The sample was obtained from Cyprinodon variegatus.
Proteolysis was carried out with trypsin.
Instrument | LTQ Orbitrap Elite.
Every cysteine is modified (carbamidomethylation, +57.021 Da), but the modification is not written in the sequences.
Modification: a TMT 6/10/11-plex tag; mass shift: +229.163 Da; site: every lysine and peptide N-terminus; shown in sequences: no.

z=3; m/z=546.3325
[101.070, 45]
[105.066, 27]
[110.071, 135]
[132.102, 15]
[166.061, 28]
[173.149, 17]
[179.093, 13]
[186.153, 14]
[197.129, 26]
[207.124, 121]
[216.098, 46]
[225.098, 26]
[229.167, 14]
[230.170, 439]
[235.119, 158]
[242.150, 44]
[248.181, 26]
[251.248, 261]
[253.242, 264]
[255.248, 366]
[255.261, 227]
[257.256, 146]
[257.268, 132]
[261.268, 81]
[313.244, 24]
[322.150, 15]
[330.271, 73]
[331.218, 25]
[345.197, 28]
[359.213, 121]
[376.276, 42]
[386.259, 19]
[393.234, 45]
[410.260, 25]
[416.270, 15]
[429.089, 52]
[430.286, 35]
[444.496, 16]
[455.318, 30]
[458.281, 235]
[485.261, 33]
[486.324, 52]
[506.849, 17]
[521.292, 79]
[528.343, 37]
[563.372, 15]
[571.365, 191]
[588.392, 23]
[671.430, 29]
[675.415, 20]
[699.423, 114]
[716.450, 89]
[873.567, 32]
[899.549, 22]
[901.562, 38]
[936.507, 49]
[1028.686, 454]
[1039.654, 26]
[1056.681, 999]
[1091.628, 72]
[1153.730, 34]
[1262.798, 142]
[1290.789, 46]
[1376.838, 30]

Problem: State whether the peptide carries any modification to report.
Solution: None.

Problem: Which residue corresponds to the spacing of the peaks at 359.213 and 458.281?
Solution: The two peaks differ by 99.068; this matches valine (V), residue mass 99.068.

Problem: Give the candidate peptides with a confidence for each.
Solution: EVIQKPHSQL (confident, 99%)

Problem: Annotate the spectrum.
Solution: 101.070: immonium Q, 110.071: immonium H, 132.102: y1, 230.170: intact tag, 242.150: y2-H2O, 322.150: int PHS, 331.218: a1, 359.213: b1, 430.286: a2, 458.281: b2, 571.365: b3, 671.430: a4, 699.423: b4, 1028.686: a5, 1039.654: b5-NH3, 1056.681: b5, 1153.730: b6, 1262.798: a7, 1290.789: b7

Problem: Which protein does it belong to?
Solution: Peroxisomal bifunctional enzyme (A0A3Q2CEX9), residues 724 to 733; it is shared, with other genes numbering 1.